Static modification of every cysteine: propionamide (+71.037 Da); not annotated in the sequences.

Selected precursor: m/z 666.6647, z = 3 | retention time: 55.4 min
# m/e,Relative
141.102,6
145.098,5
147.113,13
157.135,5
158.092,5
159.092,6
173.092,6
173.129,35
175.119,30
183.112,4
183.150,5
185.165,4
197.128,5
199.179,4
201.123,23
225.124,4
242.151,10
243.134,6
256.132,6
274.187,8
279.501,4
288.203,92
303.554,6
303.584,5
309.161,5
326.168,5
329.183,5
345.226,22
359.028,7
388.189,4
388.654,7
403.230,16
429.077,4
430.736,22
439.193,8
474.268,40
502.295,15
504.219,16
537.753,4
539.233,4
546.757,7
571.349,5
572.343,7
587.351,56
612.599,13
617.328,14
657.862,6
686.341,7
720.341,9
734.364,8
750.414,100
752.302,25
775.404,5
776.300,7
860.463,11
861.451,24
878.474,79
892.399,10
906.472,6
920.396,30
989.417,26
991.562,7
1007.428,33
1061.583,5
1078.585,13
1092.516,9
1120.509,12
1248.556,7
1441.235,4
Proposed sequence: GAQDM[+15.9949]KCVSIQYLEAVR
Conf.: 99%
Elemental formula: C84H140N24O28S2
Error: +0.6 ppm
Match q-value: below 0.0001
From protein: N-acyl-aliphatic-L-amino acid amidohydrolase (ACY1, F1MR63)
Protein positions: 127-143
Measured neutral mass: 1996.972 Da
Residues whose order the peaks leave open: G1-V8
What each peak is: 750.41 [y6] | 878.47 [y7] | 587.35 [y5] | 474.27 [y4] | 173.13 [int SI-CO] | 1007.43 [b9] | 920.40 [b8] | 175.12 [y1] | 989.42 [b9-H2O] | 861.45 [y7-NH3] | 201.12 [int SI] | 345.23 [y3] | 430.74 [y7-H2O^2] | 504.22 [b9^2] | 1078.59 [y9] | 1120.51 [b10] | 860.46 [y7-H2O] | 242.15 [int IQ] | 892.40 [a8] | 1092.52 [a10] | 274.19 [y2] | 991.56 [y8] | 243.13 [int LE] | 158.09 [y1-NH3] | 329.18 [int SIQ] | 225.12 [int LE-H2O] | 183.11 [int SI-H2O]

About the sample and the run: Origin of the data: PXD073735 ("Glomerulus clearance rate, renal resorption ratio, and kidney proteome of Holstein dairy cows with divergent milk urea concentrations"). The origin of the sample is Bos taurus. Experimental condition: strain: German Holstein; material: kidney cortex and medulla; medium: total mixed ration, 15% crude protein. Digested with trypsin. Instrument: Q Exactive HF.